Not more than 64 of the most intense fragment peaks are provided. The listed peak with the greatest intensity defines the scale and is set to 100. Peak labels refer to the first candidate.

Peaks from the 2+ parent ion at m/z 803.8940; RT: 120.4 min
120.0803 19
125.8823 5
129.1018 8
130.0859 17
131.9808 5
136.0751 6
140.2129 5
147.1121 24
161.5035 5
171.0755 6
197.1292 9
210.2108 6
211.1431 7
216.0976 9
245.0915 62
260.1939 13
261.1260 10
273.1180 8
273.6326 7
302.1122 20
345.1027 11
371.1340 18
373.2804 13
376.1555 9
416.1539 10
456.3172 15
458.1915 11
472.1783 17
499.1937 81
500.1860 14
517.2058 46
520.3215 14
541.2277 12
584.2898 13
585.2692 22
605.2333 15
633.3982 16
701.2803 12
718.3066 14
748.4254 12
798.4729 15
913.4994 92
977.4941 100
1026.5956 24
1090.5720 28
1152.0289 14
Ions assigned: y1 +K (147.1121), y2 +L (260.1939), y3 +L (373.2804), y6 +IDM[Oxidation] (748.4254), y8 +ND (977.4941), y9 +L (1090.5720), b5 (517.2058), y1-H2O (129.1018), y1-NH3 (130.0859), y4-CH4SO (456.3172), y8-CH4SO (913.4994), b5-H2O (499.1937), IDM[Oxidation] internal (376.1555)
Hits:
* DLGC[Carbamidomethyl]ALNDIDM[Oxidation]LLK	98%
Modified residues: carbamidomethylation on C4 and oxidation on M11
Elemental formula: C67H115N17O24S2
Calculated monoisotopic mass: 1605.7742 Da
Error: -0.5 ppm
Cleavages seen: 6 of 13
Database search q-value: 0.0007
Protein match: MerR family transcriptional regulator (merR1, A0A8G2MAW0)
Location: 58-71
Precursor neutral mass: 1605.773 Da

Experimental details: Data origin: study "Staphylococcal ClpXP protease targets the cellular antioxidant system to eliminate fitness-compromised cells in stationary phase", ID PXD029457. The sample was obtained from Staphylococcus aureus. The study asks how Staphylococcus aureus maintains population fitness in stationary phase after growth with excess glucose, proposing that acetate-induced protein damage triggers ClpXP-dependent cell death by degrading antioxidant capacity. Proteomes of a clpP mutant and wild type were compared in stationary phase, with three biological replicates per group. Proteins were cut into peptides with trypsin. Spectra from Orbitrap Fusion Lumos.